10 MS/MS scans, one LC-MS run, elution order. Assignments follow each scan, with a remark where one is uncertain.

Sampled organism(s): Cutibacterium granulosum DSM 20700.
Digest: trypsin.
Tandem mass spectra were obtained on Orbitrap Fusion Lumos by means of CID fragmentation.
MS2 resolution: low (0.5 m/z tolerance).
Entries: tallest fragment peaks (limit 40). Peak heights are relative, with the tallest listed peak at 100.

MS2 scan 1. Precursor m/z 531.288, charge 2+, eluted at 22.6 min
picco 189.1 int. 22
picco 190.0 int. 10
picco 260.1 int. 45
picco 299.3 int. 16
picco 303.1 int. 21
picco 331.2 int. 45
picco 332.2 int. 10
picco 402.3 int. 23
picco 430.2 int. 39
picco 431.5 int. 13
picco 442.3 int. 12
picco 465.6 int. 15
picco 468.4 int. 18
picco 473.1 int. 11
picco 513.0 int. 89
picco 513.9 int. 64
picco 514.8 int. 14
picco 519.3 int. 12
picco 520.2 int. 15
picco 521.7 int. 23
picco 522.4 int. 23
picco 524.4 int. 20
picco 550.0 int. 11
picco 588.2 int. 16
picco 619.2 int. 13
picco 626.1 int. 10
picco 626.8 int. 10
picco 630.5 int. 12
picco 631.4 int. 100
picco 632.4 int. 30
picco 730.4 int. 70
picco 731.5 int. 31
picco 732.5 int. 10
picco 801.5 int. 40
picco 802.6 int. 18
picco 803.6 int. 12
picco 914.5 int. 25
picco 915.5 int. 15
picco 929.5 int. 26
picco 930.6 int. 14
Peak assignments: 189.1 -> b2, 260.1 -> b3, 303.1 -> a4, 331.2 -> b4 or y3, 402.3 -> a5, 430.2 -> b5, 465.6 -> y9^2, 468.4 -> y4, 521.7 -> p-18^2, 631.4 -> y5, 632.4 -> y5+i, 730.4 -> y6, 731.5 -> y6+i, 801.5 -> y7, 802.6 -> y7+i, 914.5 -> b9, 915.5 -> b9+i, 929.5 -> y9, 930.6 -> y9+i
First choice: MGAAVYHALK selected as M+1 - 99%
Molecular formula: C48H77N13O12S; Taxon: Cutibacterium granulosum

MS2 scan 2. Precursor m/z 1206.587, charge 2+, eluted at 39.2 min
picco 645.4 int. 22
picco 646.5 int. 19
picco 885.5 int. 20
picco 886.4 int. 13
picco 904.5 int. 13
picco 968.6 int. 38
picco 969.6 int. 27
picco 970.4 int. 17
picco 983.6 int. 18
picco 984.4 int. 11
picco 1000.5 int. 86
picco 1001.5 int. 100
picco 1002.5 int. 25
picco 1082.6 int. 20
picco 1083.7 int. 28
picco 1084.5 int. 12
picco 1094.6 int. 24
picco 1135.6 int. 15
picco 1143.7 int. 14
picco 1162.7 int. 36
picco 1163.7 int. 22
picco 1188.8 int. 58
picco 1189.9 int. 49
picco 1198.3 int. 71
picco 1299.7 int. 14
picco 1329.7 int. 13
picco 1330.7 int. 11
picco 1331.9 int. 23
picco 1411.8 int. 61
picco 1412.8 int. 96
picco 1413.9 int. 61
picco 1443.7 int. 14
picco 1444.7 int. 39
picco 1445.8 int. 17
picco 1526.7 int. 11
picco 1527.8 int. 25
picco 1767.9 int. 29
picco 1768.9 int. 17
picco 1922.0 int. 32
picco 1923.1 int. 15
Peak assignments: 645.4 -> y6, 885.5 -> b8, 886.4 -> b8+i, 968.6 -> y9, 969.6 -> y9+i, 983.6 -> b9-17, 1000.5 -> b9, 1083.7 -> y10, 1084.5 -> y10+i, 1299.7 -> y12, 1329.7 -> b12, 1330.7 -> b12+i, 1412.8 -> y13, 1413.9 -> y13+i, 1444.7 -> b13, 1445.8 -> b13+i, 1527.8 -> y14, 1767.9 -> b16, 1768.9 -> b16+i, 1922.0 -> y18, 1923.1 -> y18+i
First choice: NYGRPAPEDISEN(+0.98)PPELTNAAR - 50%; alternatively NYGRPAPEDISENPPELTNAAR selected as M+1 - 35%; alternatively something unlisted - 15%
The extra dalton could be deamidation or an isotope peak.

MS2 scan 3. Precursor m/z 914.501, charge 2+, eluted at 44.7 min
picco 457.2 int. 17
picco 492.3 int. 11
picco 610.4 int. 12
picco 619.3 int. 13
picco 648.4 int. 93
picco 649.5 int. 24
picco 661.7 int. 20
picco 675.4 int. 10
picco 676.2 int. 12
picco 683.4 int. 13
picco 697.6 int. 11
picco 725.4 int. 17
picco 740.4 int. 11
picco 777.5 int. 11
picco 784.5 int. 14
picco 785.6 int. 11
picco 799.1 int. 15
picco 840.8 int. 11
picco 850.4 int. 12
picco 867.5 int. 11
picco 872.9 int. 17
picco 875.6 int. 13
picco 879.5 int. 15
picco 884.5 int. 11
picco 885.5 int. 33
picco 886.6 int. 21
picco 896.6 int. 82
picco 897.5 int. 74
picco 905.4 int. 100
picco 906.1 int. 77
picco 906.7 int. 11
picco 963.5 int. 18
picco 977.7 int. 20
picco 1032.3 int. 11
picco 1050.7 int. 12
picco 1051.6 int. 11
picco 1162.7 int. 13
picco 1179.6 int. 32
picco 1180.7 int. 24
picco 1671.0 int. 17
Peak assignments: 648.4 -> y6, 649.5 -> y6+i, 675.4 -> b12^2, 697.6 -> b6, 777.5 -> y7, 784.5 -> b7, 885.5 -> a8, 896.6 -> b8-17 or y8-18, 905.4 -> p-18^2, 1050.7 -> b9, 1162.7 -> b10-17, 1179.6 -> b10, 1180.7 -> b10+i, 1671.0 -> y15
First choice: RLSILNSEHEGLVFGR selected as M+1 - 99%
Molecular formula: C80H131N25O24

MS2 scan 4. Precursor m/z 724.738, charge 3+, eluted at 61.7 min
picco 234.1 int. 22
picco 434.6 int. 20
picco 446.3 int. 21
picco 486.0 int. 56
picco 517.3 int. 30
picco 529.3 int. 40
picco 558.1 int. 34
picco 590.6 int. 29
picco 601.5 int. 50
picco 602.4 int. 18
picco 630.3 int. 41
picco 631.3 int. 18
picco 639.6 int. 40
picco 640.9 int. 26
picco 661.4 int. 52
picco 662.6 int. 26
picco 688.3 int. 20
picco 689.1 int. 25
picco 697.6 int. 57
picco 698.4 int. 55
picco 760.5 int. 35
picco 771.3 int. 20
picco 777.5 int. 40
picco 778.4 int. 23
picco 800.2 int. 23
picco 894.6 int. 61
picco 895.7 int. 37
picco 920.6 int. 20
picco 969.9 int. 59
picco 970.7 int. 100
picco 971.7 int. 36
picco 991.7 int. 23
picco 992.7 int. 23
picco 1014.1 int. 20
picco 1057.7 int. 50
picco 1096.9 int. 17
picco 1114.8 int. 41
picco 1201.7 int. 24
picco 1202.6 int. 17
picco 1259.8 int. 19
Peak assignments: 446.3 -> y4, 486.0 -> y9^2, 529.3 -> y10^2 or b9^2, 558.1 -> y11^2 or b10^2, 601.5 -> b11^2, 639.6 -> y12^2, 640.9 -> b12-18^2, 661.4 -> y6, 662.6 -> y6+i, 689.1 -> y13^2, 697.6 -> b13-18^2, 760.5 -> y7, 777.5 -> b7-18, 894.6 -> b8, 895.7 -> b8+i, 969.9 -> b18^2, 970.7 -> y9, 971.7 -> y9+i, 1057.7 -> y10, 1114.8 -> y11, 1201.7 -> b11, 1202.6 -> b11+i, 1259.8 -> y12-18
First choice: RPVMVDPVYGSPLVSQLVSK selected as M+1 - 99%
Molecular formula: C98H163N25O28S; Taxon: Cutibacterium granulosum

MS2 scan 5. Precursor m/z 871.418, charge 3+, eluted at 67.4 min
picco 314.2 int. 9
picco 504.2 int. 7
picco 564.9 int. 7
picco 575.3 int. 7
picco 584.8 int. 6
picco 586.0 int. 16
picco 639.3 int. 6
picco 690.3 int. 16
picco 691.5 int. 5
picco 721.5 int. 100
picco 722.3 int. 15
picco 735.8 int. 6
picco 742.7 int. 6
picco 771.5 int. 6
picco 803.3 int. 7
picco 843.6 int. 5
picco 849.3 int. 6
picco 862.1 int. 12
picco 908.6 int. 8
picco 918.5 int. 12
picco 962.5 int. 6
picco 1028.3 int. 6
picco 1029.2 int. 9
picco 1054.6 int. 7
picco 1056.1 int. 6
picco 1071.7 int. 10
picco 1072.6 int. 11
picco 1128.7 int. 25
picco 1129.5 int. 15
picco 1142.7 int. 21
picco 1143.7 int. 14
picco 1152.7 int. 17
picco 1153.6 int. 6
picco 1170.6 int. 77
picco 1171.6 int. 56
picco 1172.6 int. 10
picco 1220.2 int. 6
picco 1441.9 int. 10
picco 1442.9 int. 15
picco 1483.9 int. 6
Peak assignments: 504.2 -> y4, 564.9 -> y10^2, 575.3 -> y5, 586.0 -> b10^2, 690.3 -> y6, 691.5 -> y6+i, 721.5 -> y13^2, 803.3 -> y7, 843.6 -> y15-18^2, 908.6 -> b8, 918.5 -> y8, 1054.6 -> b19^2, 1071.7 -> b9, 1128.7 -> y10, 1129.5 -> y10+i, 1142.7 -> a10, 1152.7 -> b10-18, 1153.6 -> b10-18+i, 1170.6 -> b10, 1171.6 -> b10+i, 1441.9 -> y13, 1483.9 -> b13
First choice: EAWDVHAVYVPESPLDLDAEAER selected as M+1 - 90%
Molecular formula: C116H171N29O40; Taxon: Cutibacterium granulosum

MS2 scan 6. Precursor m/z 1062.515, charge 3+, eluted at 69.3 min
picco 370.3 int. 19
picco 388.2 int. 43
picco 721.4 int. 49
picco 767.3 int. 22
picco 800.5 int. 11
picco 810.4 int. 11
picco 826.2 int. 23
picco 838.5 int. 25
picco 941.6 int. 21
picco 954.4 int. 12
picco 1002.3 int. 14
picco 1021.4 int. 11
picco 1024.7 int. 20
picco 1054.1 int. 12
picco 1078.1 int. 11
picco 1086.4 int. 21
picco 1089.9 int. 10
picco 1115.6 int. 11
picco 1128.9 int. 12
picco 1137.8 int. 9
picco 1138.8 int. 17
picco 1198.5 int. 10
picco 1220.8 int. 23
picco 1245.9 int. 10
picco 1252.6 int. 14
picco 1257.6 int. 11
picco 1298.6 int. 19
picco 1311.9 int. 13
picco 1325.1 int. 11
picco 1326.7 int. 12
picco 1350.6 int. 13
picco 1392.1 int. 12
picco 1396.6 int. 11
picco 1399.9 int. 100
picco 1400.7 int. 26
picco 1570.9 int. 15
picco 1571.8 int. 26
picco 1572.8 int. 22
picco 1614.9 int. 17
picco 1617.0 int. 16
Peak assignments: 370.3 -> y4-18, 388.2 -> y4, 721.4 -> y7, 767.3 -> b7, 838.5 -> b8, 941.6 -> y9, 1024.7 -> b9 or y19^2, 1137.8 -> b10, 1252.6 -> b11, 1326.7 -> y12, 1396.6 -> b13, 1570.9 -> y14, 1614.9 -> b15
First choice: RVPEVADAWLDSGSMPFAQWGYPHVPGSK selected as M+1 - 75%; alternatively RVPEVADAWLDSGSMPFAQ(+0.98)WGYPHVPGSK - 15%
The extra dalton could be deamidation or an isotope peak.
Taxon: Cutibacterium granulosum

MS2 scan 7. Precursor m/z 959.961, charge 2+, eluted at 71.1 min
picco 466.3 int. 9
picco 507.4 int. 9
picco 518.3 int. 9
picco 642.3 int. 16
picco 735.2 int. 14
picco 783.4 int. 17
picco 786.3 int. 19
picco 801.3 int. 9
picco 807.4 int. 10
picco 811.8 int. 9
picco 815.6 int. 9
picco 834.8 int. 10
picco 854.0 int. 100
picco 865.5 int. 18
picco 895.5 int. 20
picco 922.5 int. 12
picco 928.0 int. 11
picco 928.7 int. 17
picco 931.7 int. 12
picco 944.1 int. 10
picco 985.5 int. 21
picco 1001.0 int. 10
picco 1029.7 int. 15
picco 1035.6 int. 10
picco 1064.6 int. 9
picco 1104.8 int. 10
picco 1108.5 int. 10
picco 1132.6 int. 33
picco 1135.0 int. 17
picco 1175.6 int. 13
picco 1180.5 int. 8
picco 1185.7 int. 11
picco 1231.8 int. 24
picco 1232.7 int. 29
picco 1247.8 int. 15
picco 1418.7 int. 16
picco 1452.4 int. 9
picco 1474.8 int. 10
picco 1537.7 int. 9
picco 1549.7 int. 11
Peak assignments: 507.4 -> y5, 783.4 -> y7, 786.3 -> b8, 985.5 -> y9, 1132.6 -> y10, 1231.8 -> y11, 1474.8 -> y13
First choice: VGDATGWVFSDYLSTSGR selected as M+1 - 90%
Molecular formula: C85H124N22O29; Taxon: Cutibacterium granulosum

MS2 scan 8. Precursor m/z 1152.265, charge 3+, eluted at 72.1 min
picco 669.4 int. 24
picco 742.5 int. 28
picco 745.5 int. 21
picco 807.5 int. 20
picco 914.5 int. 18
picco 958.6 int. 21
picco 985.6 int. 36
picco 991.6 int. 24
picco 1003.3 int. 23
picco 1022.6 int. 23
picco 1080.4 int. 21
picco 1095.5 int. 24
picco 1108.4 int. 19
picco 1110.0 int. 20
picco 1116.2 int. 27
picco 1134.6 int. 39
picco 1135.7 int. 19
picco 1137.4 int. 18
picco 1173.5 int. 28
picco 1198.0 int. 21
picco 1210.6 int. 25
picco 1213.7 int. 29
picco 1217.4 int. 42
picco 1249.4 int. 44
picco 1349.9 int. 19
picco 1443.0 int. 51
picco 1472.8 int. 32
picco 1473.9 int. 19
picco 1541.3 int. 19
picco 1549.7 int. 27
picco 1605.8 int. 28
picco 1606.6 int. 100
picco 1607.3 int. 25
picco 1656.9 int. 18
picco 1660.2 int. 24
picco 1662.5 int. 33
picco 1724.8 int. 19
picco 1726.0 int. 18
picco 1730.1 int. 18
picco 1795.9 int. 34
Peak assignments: 914.5 -> y8, 958.6 -> b10, 985.6 -> y9, 1095.5 -> b11, 1210.6 -> b12, 1213.7 -> y11, 1472.8 -> y14, 1473.9 -> y14+i, 1549.7 -> b31^2, 1605.8 -> y31^2 or b32^2, 1724.8 -> b18, 1726.0 -> b18+i, 1730.1 -> y16, 1795.9 -> b19
First choice: TAAQSLTDAVHDGSTVGIAWGTTLDAVAHHIIPK selected as M+1 - 90%
Molecular formula: C152H241N43O49

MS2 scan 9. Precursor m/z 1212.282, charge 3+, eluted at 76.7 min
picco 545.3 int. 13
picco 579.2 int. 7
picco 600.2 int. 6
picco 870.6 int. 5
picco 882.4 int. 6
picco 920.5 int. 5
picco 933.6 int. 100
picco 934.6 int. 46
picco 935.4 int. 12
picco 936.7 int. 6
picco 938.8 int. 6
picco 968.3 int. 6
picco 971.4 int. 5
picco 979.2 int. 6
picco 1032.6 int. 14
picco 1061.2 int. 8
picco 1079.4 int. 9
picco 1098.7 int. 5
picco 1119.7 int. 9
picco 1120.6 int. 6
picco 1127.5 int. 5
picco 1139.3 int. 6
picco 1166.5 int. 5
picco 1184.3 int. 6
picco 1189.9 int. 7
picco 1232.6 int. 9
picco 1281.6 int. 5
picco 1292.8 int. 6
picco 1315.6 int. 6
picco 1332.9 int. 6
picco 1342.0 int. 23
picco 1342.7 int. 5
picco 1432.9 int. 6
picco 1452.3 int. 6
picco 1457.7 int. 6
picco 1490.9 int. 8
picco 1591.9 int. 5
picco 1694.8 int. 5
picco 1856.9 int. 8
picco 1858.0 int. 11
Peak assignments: 870.6 -> b18-18^2, 882.4 -> b9, 933.6 -> y9, 934.6 -> y9+i, 938.8 -> y19^2, 1032.6 -> y10, 1061.2 -> y22^2, 1098.7 -> b11, 1119.7 -> y11, 1120.6 -> y11+i, 1232.6 -> y12, 1332.9 -> y27^2, 1342.0 -> b28-18^2, 1856.9 -> b19, 1858.0 -> y19-18
First choice: EIGVVVLGDSEGIDEGSTVTGTGEVLSVPVGDGYLGR selected as M+2 - 90%
Molecular formula: C156H254N40O59; Taxon: Cutibacterium granulosum

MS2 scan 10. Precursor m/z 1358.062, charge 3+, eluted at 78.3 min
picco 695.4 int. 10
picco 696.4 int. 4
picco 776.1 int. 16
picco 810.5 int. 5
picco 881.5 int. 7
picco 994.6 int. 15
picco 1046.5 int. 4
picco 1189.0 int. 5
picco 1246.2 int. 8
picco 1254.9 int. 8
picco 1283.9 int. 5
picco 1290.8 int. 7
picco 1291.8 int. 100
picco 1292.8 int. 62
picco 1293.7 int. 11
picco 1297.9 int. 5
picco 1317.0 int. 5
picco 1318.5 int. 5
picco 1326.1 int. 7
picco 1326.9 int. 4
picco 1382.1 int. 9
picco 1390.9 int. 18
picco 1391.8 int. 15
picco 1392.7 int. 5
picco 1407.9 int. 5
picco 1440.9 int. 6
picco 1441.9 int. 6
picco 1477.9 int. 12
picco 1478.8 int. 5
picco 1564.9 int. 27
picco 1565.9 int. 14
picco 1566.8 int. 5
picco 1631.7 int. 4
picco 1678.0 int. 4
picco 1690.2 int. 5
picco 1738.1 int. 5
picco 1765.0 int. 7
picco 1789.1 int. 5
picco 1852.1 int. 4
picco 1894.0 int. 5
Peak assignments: 695.4 -> y6, 696.4 -> y6+i, 810.5 -> y7, 881.5 -> y8, 994.6 -> y9, 1291.8 -> y12, 1292.8 -> y12+i, 1297.9 -> b25^2, 1382.1 -> b27-18^2, 1390.9 -> y13 or b27^2, 1440.9 -> b14, 1441.9 -> b14+i, 1477.9 -> y14, 1478.8 -> y14+i, 1564.9 -> y15, 1565.9 -> y15+i, 1631.7 -> b32^2, 1678.0 -> y16, 1738.1 -> b17, 1765.0 -> y17, 1894.0 -> y18
First choice: LRPPFPAVAGLYASPTVINNVESISSVPSILAN(+0.98)GAAWYK selected as M+1 - 65%; alternatively LRPPFPAVAGLYASPTVIN(+0.98)NVESISSVPSILAN(+0.98)GAAWYK - 10%; alternatively LRPPFPAVAGLYASPTVINN(+0.98)VESISSVPSILAN(+0.98)GAAWYK - 10%; alternatively something unlisted - 15%
Taxon: Cutibacterium granulosum